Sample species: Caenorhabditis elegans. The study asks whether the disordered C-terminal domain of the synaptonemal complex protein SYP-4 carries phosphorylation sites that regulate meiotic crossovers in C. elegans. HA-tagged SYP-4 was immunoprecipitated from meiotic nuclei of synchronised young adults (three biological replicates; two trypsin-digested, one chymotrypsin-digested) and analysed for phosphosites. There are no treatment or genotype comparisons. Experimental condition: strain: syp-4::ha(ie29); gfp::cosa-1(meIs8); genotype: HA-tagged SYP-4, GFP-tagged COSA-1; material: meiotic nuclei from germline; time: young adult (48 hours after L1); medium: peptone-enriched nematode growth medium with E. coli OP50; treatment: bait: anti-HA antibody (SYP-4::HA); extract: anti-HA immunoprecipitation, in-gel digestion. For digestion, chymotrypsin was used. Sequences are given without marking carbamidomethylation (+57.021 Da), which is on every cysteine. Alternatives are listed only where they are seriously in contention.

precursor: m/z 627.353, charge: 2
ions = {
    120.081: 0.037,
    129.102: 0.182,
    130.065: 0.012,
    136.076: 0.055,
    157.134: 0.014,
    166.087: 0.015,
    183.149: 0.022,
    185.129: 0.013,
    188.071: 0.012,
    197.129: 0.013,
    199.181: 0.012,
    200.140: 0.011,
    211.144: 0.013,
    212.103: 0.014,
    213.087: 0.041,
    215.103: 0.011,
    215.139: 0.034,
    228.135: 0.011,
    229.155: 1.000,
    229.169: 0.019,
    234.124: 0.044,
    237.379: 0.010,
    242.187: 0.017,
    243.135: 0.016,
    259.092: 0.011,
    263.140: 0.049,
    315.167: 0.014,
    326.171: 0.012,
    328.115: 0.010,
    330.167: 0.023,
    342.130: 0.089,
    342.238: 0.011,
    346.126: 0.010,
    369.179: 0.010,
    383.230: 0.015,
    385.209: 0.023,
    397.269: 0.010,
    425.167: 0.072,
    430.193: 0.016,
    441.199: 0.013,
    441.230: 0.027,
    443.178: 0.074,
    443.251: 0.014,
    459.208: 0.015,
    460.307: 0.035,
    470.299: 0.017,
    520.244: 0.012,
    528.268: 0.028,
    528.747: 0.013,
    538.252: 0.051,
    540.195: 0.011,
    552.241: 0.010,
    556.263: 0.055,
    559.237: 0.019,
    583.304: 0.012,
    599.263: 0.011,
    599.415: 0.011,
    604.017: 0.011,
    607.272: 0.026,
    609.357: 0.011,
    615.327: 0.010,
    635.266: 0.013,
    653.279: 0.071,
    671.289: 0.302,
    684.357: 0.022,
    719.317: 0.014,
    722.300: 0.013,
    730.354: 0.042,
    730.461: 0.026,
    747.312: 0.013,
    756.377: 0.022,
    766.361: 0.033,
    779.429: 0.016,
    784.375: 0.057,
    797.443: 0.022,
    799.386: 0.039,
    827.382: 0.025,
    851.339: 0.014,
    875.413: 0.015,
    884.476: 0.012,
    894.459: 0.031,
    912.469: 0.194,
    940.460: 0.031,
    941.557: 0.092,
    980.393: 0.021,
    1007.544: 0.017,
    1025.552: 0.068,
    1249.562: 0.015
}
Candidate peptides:
#1 IKPDETIDIPL - 99%
PTMs: none
Formula: C57H96N12O19
Theoretical neutral mass: 1252.6915 Da
Share of listed intensity explained: 55%
Bonds covered: 6 of 10
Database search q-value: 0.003
Protein match: Major sperm protein (CELE_ZK354.7, P91567)
Residues: 73-83
Species: Caenorhabditis elegans
Stretches of unproven order: I1-K2, P3-E5, P10-L11
Peaks accounted for:
229.16  y(2)+
671.29  int(PDETID)
912.47  b(8)+
342.13  int(PDE)
443.18  int(PDET)
1025.55  b(9)+
556.26  int(PDETI)
894.46  b(8)-H2O+
330.17  int(TID)
797.44  b(7)+
684.36  b(6)+
242.19  b(2)+
1007.54  b(9)-H2O+
779.43  b(7)-H2O+
459.21  int(DETI)
443.25  int(TIDI)
211.14  y(2)-H2O+
583.30  b(5)+
326.17  int(DIP)
884.48  a(8)+
342.24  y(3)+
346.13  int(DET)
328.12  int(DET-H2O)